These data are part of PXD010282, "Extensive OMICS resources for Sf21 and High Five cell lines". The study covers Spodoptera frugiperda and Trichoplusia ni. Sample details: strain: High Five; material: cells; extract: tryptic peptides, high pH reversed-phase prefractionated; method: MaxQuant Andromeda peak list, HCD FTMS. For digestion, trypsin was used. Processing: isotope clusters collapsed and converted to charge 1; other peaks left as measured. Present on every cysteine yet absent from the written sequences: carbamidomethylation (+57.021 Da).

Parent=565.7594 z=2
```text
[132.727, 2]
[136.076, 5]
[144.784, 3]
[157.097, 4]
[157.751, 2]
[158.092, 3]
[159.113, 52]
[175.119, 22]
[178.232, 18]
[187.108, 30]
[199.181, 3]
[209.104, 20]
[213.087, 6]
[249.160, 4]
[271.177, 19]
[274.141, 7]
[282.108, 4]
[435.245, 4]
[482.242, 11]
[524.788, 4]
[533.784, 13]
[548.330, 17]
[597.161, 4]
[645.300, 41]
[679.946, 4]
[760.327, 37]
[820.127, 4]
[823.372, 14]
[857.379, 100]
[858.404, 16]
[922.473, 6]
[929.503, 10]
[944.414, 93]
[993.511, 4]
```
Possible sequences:
  SVSPDYYGSR (confidence 99%)
PTMs: none
Chemical formula: C49H71N13O18
Monoisotopic mass: 1129.5040 Da
Precursor mass error: +0.2 ppm
Stretches of unproven order: S1-V2, Y7-S9
Peak assignments:
y1 175.119
y4 482.242
y5 645.300
y6 760.327
y7 857.379
y8 944.414
b2 187.108
b3 274.141
y1-NH3 158.092
a2 159.113
int. PD 213.087
immonium Y 136.076